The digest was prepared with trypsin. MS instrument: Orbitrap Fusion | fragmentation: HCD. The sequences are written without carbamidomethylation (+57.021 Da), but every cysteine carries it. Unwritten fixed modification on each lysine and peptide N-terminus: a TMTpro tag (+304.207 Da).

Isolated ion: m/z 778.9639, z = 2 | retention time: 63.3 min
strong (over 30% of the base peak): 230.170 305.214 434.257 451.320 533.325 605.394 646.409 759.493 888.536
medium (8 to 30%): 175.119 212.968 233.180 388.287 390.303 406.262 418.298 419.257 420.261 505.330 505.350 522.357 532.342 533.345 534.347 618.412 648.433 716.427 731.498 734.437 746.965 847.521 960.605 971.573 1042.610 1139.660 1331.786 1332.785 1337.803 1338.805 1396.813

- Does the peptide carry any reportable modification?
  Yes, the following: oxidation on M6.

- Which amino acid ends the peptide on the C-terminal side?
  K, that is, lysine.

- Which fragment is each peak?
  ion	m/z
b1+	434.257
b3+	646.409
b2+	533.325
y1+	451.320
tag ion	305.214
b4+	759.493
y3-CH4SO+	605.394
b5+	888.536
y4-CH4SO+	734.437
a1+	406.262
y2+	522.357
a2+	505.330
y5-CH4SO+	847.521
precursor-CH4SO++	746.965
b6-CH4SO+	971.573
y6-CH4SO+	960.605
a4+	731.498
b7-CH4SO+	1042.610
a3+	618.412

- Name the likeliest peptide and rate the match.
  EVLIEM(+15.99)AK, 99%